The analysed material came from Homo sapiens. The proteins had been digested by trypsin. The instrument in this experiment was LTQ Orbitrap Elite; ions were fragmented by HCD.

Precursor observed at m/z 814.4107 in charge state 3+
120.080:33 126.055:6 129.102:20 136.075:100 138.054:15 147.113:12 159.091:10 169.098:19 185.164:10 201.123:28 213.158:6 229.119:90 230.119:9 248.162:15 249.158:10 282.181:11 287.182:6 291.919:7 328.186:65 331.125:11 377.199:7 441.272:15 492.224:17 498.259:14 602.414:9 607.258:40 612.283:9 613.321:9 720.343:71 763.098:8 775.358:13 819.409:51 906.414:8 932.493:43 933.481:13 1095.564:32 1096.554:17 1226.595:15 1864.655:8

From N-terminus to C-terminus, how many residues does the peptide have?
Its length is 21 residues.

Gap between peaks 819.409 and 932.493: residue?
The match is leucine or isoleucine (L/I): gap 113.084, residue mass 113.084.

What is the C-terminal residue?
Residue: lysine (K).

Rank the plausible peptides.
1) VEVLPALTDNYMYLVIDDETK | 99%

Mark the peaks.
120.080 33 none
126.055 6 none
129.102 20 y1-H2O
136.075 100 imm(Y)
138.054 15 none
147.113 12 y1
159.091 10 none
169.098 19 internal PA
185.164 10 internal VL-CO
201.123 28 a2
213.158 6 internal VL
229.119 90 b2
230.119 9 none
248.162 15 y2
249.158 10 none
282.181 11 internal LPA
287.182 6 none
291.919 7 none
328.186 65 b3
331.125 11 internal TDN
377.199 7 y3
441.272 15 b4
492.224 17 y4
498.259 14 internal PALTD
602.414 9 none
607.258 40 y5
612.283 9 none
613.321 9 none
720.343 71 y6
763.098 8 none
775.358 13 none
819.409 51 y7
906.414 8 none
932.493 43 y8
933.481 13 none
1095.564 32 y9
1096.554 17 none
1226.595 15 y10
1864.655 8 none